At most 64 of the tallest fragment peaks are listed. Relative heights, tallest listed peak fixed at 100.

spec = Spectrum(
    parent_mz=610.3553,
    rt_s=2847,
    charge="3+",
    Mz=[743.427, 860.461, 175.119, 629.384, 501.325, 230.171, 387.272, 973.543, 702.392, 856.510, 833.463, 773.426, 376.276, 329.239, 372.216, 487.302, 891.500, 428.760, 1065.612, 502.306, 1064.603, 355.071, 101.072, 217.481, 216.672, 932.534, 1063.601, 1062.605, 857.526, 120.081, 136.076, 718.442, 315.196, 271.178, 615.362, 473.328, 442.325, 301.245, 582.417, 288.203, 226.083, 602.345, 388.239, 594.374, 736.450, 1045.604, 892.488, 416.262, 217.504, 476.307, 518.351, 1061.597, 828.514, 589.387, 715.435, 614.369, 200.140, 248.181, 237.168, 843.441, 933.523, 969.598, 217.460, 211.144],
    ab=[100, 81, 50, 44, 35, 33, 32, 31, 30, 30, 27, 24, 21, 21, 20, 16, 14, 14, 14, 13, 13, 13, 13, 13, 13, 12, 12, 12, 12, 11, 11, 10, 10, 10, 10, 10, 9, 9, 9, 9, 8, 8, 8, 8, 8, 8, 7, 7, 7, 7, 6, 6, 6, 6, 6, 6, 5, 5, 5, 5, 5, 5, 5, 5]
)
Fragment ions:
m/z 175.119: y1
m/z 288.203: y2
m/z 416.262: y3
m/z 487.302: y4
m/z 615.362: y5
m/z 702.392: y6
m/z 773.426: y7
m/z 860.461: y8
m/z 973.543: y9
m/z 388.239: b2
m/z 501.325: b3
m/z 629.384: b4
m/z 743.427: b5
m/z 856.510: b6
m/z 969.598: b7
m/z 271.178: y2-NH3
m/z 843.441: y8-NH3
m/z 473.328: a3
m/z 715.435: a5
m/z 828.514: a6
m/z 101.072: Imm-Q
m/z 230.171: intact tag
Peptide: (+229.16)-ASLQNLLSASQAQLR (99%)
Elemental formula: C75[13C]4H138N23[15N]O25
Precursor mass error: +3.9 ppm
Bonds covered: 13 of 14
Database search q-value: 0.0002
Species: Rattus norvegicus
Observed mass: 1828.044 Da
Residues the ladder does not order: A1-S2

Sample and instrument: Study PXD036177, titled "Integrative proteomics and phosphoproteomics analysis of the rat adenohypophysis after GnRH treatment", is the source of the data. In terms of species, the sample is from Rattus norvegicus. Recorded for this sample: material: adenohypophysis; multiplexed conditions: negative control and GnRH (gonadorelin) treated. The proteins underwent trypsin digestion. Instrument and fragmentation method: Q Exactive HF, HCD.